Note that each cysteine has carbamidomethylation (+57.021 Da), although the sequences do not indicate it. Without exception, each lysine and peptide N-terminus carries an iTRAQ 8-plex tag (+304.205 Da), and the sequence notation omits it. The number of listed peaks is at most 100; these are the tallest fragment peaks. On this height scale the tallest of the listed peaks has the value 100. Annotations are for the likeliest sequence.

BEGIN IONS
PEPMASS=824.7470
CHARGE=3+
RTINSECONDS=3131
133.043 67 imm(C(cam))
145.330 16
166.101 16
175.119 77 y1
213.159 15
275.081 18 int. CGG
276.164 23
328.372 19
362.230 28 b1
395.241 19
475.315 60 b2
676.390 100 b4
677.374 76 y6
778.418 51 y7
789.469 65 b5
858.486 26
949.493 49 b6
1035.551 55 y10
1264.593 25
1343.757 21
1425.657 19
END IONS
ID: GISNLCVCGGDGSLTGANIFR
Probability correct: 90%
PTMs: only the fixed ones
Error: -0.5 ppm
Bonds covered: 9 of 20
From protein: ATP-dependent 6-phosphofructokinase (PFK, A0A142G5I6)
Neutral mass: 2471.219 Da
Order not shown by the fragments: S3-N4, V7-D11, G12-L14, G16-F20

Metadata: The peptides come from proteins digested with trypsin. The spectra were recorded on Q Exactive.